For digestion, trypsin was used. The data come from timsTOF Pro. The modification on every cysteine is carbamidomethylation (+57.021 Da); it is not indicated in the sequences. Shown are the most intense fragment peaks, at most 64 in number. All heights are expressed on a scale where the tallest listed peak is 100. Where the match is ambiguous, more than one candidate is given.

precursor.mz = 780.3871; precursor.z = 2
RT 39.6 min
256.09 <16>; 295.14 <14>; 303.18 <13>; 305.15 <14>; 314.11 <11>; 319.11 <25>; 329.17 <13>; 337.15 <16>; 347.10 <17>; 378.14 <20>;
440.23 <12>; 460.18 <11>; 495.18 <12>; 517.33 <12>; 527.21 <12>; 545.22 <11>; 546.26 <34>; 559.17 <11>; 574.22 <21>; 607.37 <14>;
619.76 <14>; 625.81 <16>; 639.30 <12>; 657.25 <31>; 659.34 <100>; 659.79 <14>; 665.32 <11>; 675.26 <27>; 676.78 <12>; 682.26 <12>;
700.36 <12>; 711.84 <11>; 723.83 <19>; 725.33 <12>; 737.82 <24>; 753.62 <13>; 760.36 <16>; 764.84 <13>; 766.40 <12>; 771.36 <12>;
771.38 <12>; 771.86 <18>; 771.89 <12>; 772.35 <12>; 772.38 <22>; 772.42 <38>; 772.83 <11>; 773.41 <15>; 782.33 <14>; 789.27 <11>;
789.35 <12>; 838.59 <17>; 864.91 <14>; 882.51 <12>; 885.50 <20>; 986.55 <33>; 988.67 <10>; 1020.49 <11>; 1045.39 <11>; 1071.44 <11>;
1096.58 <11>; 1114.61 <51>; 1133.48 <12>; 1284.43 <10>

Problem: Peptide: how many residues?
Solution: Length: 13 residues.

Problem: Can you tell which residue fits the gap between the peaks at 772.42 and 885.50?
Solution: Subtraction gives 113.08, which matches the residue mass of leucine or isoleucine (L/I) (113.08).

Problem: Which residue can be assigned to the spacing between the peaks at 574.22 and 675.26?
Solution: Here the gap is 101.04, a match for threonine (T) with its residue mass of 101.05.

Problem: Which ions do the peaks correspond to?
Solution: y2 (303.18), y4 (546.26), y5 (659.34), y6 (772.42), y7 (885.50), y8 (986.55), y9 (1114.61), b3 (347.10), b5 (574.22), b6 (675.26), b6-H2O (657.25), a3 (319.11), parent-H2O^2 (771.38), parent-NH3^2 (771.86)

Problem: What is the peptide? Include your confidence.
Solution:
* ADCVQTLLLDQQR, probability 99%

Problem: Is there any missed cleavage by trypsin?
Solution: No site was missed.